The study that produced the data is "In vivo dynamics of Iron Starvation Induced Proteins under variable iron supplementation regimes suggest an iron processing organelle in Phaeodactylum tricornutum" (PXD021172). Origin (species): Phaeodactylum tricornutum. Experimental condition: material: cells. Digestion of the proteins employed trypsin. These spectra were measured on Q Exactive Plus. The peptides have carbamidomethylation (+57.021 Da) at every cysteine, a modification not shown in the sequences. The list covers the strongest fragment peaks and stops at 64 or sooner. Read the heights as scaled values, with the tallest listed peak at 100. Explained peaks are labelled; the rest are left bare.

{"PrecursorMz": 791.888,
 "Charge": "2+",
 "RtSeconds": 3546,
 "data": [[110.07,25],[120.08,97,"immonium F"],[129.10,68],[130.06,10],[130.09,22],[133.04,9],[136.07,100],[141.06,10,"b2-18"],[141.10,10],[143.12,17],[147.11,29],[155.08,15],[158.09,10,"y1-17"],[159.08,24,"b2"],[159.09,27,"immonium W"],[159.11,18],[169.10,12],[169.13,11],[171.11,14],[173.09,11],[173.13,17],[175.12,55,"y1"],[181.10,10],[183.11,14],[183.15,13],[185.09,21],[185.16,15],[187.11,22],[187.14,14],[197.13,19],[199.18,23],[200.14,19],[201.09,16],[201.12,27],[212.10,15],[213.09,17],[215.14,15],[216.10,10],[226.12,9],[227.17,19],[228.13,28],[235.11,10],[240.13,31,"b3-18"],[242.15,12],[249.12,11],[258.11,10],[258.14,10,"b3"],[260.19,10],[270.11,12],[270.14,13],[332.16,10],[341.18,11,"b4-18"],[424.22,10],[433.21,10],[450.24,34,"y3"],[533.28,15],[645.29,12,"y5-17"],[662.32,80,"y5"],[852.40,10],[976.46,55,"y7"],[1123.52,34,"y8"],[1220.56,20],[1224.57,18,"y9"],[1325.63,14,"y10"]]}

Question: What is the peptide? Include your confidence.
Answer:
  ASVTTFWQPDQFR, 0.99

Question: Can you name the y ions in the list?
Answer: y1, y3, y5, y7, y8, y9 and y10.